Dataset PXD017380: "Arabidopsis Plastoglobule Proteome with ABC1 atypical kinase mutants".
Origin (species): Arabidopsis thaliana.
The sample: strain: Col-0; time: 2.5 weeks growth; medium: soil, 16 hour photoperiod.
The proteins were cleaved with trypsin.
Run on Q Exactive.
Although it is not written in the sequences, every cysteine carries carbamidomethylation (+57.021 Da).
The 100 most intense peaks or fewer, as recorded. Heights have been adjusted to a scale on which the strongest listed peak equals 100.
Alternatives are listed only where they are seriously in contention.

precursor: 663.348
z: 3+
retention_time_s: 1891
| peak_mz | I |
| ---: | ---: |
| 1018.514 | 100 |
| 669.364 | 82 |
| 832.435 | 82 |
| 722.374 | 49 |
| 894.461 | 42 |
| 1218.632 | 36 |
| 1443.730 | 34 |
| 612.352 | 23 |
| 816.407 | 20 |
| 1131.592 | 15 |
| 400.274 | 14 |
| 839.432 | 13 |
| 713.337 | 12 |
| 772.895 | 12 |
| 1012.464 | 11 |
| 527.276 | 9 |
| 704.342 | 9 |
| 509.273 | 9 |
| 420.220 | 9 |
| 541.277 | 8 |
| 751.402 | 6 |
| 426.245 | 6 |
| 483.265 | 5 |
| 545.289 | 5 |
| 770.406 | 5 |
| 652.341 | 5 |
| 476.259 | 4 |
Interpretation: TVK[Formyl]STPQSIWYGPDRPK, probability 70%; alternatively TVKS[Formyl]TPQSIWYGPDRPK, probability 10%; alternatively [Formyl]-TVKSTPQSIWYGPDRPK, probability 10%
Observed mass: 1987.022 Da
Assigned peaks (first sequence): 400.274 [y3] | 420.220 [b8-H2O++] | 527.276 [b5-H2O] | 545.289 [b5] | 612.352 [y5] | 652.341 [y6-NH3] | 669.364 [y6] | 722.374 [y12++] | 770.406 [b7] | 772.895 [y13++] | 816.407 [y14++] | 832.435 [y7] | 839.432 [b8-H2O] | 894.461 [y15++] | 1018.514 [y8] | 1131.592 [y9] | 1218.632 [y10] | 1443.730 [y12]